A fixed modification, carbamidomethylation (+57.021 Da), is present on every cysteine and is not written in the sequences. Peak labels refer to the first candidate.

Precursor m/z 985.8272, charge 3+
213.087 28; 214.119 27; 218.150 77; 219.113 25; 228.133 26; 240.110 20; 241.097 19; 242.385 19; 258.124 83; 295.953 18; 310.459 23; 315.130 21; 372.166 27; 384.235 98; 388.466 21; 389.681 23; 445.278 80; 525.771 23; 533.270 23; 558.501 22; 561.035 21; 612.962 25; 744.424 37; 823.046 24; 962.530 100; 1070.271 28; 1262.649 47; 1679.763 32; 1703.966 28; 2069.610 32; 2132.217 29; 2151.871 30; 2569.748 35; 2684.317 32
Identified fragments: 218.150 (y2), 228.133 (b2), 315.130 (internal AEN), 372.166 (internal NWA), 384.235 (b3), 445.278 (y4), 744.424 (y7), 962.530 (y9), 1262.649 (y11)
Putative peptide: NLRPDYM[Oxidation]NGFWALVNWAFVAENLAK
Match confidence: 90%
Calculated mass: 2954.4538 Da
Precursor mass error: +2.0 ppm
Matched intensity: 43%
Bonds covered: 7 of 24
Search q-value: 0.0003
From protein: Superoxide dismutase (sodB, A0A191W555)
Location: 170-194
Species: Vibrio anguillarum
Precursor neutral mass: 2954.460 Da

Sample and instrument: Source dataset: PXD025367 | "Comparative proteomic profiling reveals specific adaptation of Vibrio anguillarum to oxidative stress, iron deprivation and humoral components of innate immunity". Source species: Vibrio anguillarum. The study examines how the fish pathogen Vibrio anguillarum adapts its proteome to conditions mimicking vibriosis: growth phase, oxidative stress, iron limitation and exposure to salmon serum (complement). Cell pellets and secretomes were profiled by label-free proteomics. Protease: trypsin. These are HCD spectra acquired on Q Exactive.